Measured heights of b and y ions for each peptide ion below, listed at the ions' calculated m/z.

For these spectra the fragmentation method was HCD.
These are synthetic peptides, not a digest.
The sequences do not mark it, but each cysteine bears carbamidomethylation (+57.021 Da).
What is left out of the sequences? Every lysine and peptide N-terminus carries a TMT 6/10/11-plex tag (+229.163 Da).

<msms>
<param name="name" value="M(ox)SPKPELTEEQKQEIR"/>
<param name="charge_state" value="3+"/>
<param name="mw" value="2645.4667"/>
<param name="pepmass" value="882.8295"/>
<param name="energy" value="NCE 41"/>
<peak_mz>175.119 288.203 377.206 417.246 451.785 464.238 515.814 545.304 580.335 644.857 695.380 744.413 751.922 816.444 864.970 902.562 1030.621 1043.599 1092.125 1135.641 1159.663 1288.706 1389.754 1502.838 1728.933</peak_mz>
<h>100 96 19 11 3 6 9 17 15 8 9 5 14 6 31 8 29 9 42 22 24 15 21 18 40</h>
<assignment>"y1" "y2" "b1" "y3" "y5++" "b2" "y6++" "y4" "y7++" "y8++" "y9++" "b9++" "y10++" "y11++" "y12++" "y5" "y6" "y13++" "y14++" "y15++" "y7" "y8" "y9" "y10" "y12"</assignment>
</msms>

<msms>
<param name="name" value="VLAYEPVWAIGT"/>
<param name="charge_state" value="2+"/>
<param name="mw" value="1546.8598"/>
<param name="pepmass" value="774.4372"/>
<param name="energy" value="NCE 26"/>
<peak_mz>177.087 290.171 329.239 361.208 442.323 513.360 547.287 676.423 743.409 805.466 902.518 1001.587 1187.666 1258.703 1371.787</peak_mz>
<h>1 3 1 2 2 3 2 7 1 57 3 100 13 30 6</h>
<assignment>"y2" "y3" "b1" "y4" "b2" "b3" "y5" "b4" "y7" "b5" "b6" "b7" "b8" "b9" "b10"</assignment>
</msms>

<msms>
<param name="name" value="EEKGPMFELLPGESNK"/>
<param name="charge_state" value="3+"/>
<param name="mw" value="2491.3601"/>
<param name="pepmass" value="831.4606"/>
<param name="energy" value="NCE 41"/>
<peak_mz>359.213 376.276 423.260 430.737 451.771 488.255 490.319 500.297 565.818 577.351 639.352 681.877 703.873 706.393 760.415 763.415 816.957 845.513 860.468 902.535 973.552 1130.628 1277.696 1406.739 1519.823</peak_mz>
<h>11 28 7 9 14 9 13 9 44 26 39 4 100 8 18 24 2 4 56 4 5 3 2 4 1</h>
<assignment>"b1" "y1" "b3++" "y6++" "b4++" "b2" "y2" "b5++" "b6++" "y3" "b7++" "y10++" "b8++" "y4" "b9++" "y5" "b10++" "b3" "y6" "b4" "y7" "b6" "b7" "b8" "b9"</assignment>
</msms>

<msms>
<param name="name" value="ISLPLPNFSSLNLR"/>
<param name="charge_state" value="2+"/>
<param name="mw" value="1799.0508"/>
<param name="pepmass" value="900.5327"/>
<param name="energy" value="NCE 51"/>
<peak_mz>175.119 288.203 343.254 430.286 543.370 602.362 640.423 689.394 753.507 836.462 950.505 964.603 1047.558 1257.695</peak_mz>
<h>37 8 81 100 48 3 10 3 17 2 2 1 3 1</h>
<assignment>"y1" "y2" "b1" "b2" "b3" "y5" "b4" "y6" "b5" "y7" "y8" "b7" "y9" "y11"</assignment>
</msms>

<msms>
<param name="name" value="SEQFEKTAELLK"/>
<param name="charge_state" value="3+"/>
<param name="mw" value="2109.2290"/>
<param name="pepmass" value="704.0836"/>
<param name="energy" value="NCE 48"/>
<peak_mz>317.202 376.276 446.245 489.360 574.303 602.444 604.340 654.864 690.382 721.372 731.486 754.904 802.524 850.414 903.571</peak_mz>
<h>59 100 92 39 80 21 11 11 9 35 12 12 12 36 8</h>
<assignment>"b1" "y1" "b2" "y2" "b3" "y3" "b6++" "b7++" "b8++" "b4" "y4" "b9++" "y5" "b5" "y6"</assignment>
</msms>

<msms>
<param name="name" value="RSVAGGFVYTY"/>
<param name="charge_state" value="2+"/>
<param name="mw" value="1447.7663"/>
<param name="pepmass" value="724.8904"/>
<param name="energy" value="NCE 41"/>
<peak_mz>182.081 283.129 350.719 379.230 386.271 452.764 473.303 502.298 572.372 583.830 643.409 700.430 757.452 904.520 1003.589 1166.652</peak_mz>
<h>45 37 6 49 14 81 5 29 4 5 5 8 76 100 25 2</h>
<assignment>"y1" "y2" "b5++" "b6++" "b1" "b7++" "b2" "b8++" "b3" "b9++" "b4" "b5" "b6" "b7" "b8" "b9"</assignment>
</msms>

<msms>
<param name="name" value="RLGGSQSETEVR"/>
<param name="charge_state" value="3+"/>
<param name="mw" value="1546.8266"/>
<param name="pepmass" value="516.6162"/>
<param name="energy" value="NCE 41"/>
<peak_mz>175.119 193.639 274.187 278.692 307.203 350.719 386.271 403.230 414.748 458.264 504.278 522.785 573.309 613.398 633.320 637.831 687.365 700.430 720.352 828.489 848.411 915.521 935.443 992.464 1044.564 1049.486 1162.570 1274.654</peak_mz>
<h>66 9 100 1 3 8 4 11 17 20 38 52 24 2 18 30 7 7 42 4 5 3 3 3 6 6 5 2</h>
<assignment>"y1" "b1++" "y2" "b3++" "b4++" "b5++" "b1" "y3" "b6++" "b7++" "y4" "b8++" "b9++" "b4" "y5" "b10++" "b11++" "b5" "y6" "b6" "y7" "b7" "y8" "y9" "b8" "y10" "y11" "b10"</assignment>
</msms>

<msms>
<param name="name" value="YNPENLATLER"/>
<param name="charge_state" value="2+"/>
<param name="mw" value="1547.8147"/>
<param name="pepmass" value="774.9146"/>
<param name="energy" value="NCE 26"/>
<peak_mz>175.119 393.234 417.246 507.276 518.293 589.330 702.414 733.372 816.457 847.415 945.500 960.499 1031.536 1042.553 1132.584 1156.596 1245.668 1374.710</peak_mz>
<h>68 68 5 95 5 11 5 26 26 21 5 21 32 100 21 63 16 47</h>
<assignment>"y1" "b1" "y3" "b2" "y4" "y5" "y6" "b4" "y7" "b5" "y8" "b6" "b7" "y9" "b8" "y10" "b9" "b10"</assignment>
</msms>

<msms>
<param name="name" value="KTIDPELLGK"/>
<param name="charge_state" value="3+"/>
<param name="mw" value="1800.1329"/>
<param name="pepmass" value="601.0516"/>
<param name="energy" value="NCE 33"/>
<peak_mz>344.742 376.276 401.284 433.297 443.284 458.797 546.381 571.845 628.387 659.465 684.929 885.561 916.587 1000.588</peak_mz>
<h>1 1 3 10 2 100 6 9 9 4 3 29 3 1</h>
<assignment>"b2++" "y1" "b3++" "y2" "y6++" "b4++" "y3" "b6++" "b7++" "y4" "b8++" "y6" "b4" "y7"</assignment>
</msms>

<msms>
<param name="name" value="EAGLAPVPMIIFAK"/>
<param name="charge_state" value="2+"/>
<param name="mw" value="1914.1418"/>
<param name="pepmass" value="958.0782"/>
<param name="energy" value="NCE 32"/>
<peak_mz>359.213 376.276 430.250 447.313 487.271 524.825 594.381 600.355 658.404 671.393 707.465 768.445 820.549 867.514 951.590 1048.643 1095.607 1147.711 1208.691 1244.764 1315.801 1321.775 1428.885 1468.844 1485.906 1539.881 1556.944</peak_mz>
<h>20 22 13 18 21 3 28 60 1 100 17 8 7 45 2 59 8 4 7 67 20 7 3 4 6 3 6</h>
<assignment>"b1" "y1" "b2" "y2" "b3" "y7++" "y3" "b4" "y10++" "b5" "y4" "b6" "y5" "b7" "y6" "y7" "b9" "y8" "b10" "y9" "y10" "b11" "y11" "b12" "y12" "b13" "y13"</assignment>
</msms>